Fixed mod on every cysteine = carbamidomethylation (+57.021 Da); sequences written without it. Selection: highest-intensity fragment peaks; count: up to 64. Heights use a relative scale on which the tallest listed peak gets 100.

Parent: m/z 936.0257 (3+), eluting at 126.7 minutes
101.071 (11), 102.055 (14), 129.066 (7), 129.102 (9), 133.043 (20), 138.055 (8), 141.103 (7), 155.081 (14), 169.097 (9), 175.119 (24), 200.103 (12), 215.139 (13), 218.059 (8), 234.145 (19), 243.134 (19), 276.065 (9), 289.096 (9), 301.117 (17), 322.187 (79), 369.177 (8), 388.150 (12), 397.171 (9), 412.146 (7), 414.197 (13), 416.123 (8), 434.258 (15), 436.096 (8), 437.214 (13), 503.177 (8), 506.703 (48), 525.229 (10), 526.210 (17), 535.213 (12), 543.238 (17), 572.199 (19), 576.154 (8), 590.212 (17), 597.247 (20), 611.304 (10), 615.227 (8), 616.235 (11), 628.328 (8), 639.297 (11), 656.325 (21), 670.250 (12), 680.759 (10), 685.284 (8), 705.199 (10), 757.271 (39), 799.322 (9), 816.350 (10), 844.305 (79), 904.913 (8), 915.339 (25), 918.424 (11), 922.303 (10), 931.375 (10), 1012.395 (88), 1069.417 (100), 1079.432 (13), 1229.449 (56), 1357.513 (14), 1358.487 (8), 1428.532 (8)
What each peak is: y1 +R = 175.119, y2 +F = 322.187, y3 +D = 437.214, y4 +C = 597.247, y5 +C = 757.271, y6 +S = 844.305, y7 +A = 915.339, y8 +P = 1012.395, y8^2 = 506.703, y9 +G = 1069.417, y9^2 = 535.213, y10 +C = 1229.449, y10^2 = 615.227, y11 +Q = 1357.513, y12 +A = 1428.532, b2 +LE = 243.134, b4 +GN = 414.197, b5 +E = 543.238, b6 +I = 656.325, b7 +C = 816.350, b8 +D = 931.375, y11-18^2 = 670.250, b4-17 = 397.171, b5-18 = 525.229, b5-17 = 526.210, b6-17 = 639.297, b7-17 = 799.322, a2 = 215.139, a6 = 628.328, internal PA-28 = 141.103, internal GP = 155.081, internal PA = 169.097, internal AQ = 200.103, internal CG = 218.059, internal CD = 276.065, internal QC = 289.096, internal CDC = 436.096, imm. Q = 101.071, imm. E = 102.055, imm. C(cam) = 133.043
Plausible peptides:
1. LEGNEICDCGTEAQCGPASCCDFR (99%)
Mods: only the fixed ones
Chemical formula: C108H168N34O44S5
Calculated mass: 2805.0557 Da
Precursor mass error: -0.2 ppm
Bond coverage: 18 of 23
Residues whose order the peaks leave open: L1-E2, G3-N4, C9-E12

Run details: Taxon: Homo sapiens. Experimental condition: material: ejaculated spermatozoa. Proteins were subjected to digestion with trypsin. Acquired with HCD fragmentation.